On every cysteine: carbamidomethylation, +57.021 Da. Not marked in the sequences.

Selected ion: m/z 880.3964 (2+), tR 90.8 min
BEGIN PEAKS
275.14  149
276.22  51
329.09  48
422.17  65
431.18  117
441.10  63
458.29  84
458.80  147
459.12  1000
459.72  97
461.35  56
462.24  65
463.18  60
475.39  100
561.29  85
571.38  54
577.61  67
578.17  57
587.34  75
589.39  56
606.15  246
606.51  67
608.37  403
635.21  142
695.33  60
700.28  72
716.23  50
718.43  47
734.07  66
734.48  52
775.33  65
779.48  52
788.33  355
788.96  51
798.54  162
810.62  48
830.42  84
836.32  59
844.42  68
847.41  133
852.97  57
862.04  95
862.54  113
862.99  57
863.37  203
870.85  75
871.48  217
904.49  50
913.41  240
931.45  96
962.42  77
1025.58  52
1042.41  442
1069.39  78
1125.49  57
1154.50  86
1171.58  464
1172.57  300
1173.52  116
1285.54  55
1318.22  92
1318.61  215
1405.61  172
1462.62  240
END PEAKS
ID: LAIGSFEEDYCNSVR, probability 99%
Molecular formula: C75H114N20O27S; Theoretical neutral mass: 1758.7883 Da; Precursor error: -5.7 ppm; Share of listed intensity explained: 46%; Bond coverage: 10 of 14; Source protein: Uncharacterized protein (AB1Y20_012623, A0AB34IJX4); Residues: 34-48
Peak assignments:
  475.39 y4+
  635.21 y5+
  798.54 y6+
  913.41 y7+
  1042.41 y8+
  1171.58 y9+
  1318.61 y10+
  1405.61 y11+
  1462.62 y12+
  788.33 y13++
  589.39 b6+
  718.43 b7+
  847.41 b8+
  962.42 b9+
  1125.49 b10+
  1285.54 b11+
  458.29 y4-NH3+
  1025.58 y8-NH3+
  1154.50 y9-NH3+
  571.38 b6-H2O+
  700.28 b7-H2O+
  561.29 a6+
  871.48 precursor-H2O++
  1172.57 y9+ isotope

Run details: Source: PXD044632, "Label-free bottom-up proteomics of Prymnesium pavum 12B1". Origin (species): Prymnesium parvum. Sample details: strain: 12B1; material: lyophilized cell pellet; extract: tryptic peptides (urea/SDS lysate). Proteins were subjected to digestion with trypsin. Peptides were fragmented with CID and the spectra were recorded on Orbitrap Fusion. Fragment masses are of low resolution, good to about 0.5 m/z.